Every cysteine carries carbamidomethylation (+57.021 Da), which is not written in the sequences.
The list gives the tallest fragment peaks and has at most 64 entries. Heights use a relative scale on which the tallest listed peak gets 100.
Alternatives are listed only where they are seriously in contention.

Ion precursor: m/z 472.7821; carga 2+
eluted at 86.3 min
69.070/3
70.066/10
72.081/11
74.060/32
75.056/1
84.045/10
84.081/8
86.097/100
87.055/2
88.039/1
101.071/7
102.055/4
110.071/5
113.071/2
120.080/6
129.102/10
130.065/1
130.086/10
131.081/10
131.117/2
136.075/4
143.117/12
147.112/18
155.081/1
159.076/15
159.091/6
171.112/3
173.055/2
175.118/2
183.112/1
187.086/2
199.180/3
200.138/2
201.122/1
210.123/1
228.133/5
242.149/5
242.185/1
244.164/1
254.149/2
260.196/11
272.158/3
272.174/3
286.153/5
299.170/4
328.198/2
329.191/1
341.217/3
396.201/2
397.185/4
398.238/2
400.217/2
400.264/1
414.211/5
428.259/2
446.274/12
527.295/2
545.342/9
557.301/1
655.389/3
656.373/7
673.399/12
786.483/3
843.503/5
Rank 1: TGIQVWLK
Conf.: 99%
Other possibilities: none in contention
Elemental formula: C45H73N11O11 | Error: +0.6 ppm | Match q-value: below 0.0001 | Residues the ladder does not order: none
Fragment assignments: 147.112 = y1 | 260.196 = y2 | 446.274 = y3 | 545.342 = y4 | 673.399 = y5 | 786.483 = y6 | 843.503 = y7 | 159.076 = b2 | 272.158 = b3 | 400.217 = b4 | 129.102 = y1-H2O | 130.086 = y1-NH3 | 242.185 = y2-H2O | 656.373 = y5-NH3 | 254.149 = b3-H2O | 74.060 = a1 | 131.081 = a2 | 244.164 = a3 | 143.117 = int GI-CO | 171.112 = int GI | 200.138 = int QV-CO | 228.133 = int QV | 242.149 = int IQ | 286.153 = int VW | 299.170 = int GIQ | 341.217 = int IQV | 398.238 = int GIQV | 414.211 = int QVW | 527.295 = int IQVW | 72.081 = V immonium | 84.045 = Q-NH3 immonium | 84.081 = K-NH3 immonium | 86.097 = L/I immonium | 101.071 = Q immonium | 159.091 = W immonium

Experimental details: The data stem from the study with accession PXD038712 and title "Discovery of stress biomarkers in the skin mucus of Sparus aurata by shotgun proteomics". Sample organism: Sparus aurata. Sample conditions: material: skin mucus; treatment: hypoxia. The digestion used trypsin. MS instrument: Q Exactive.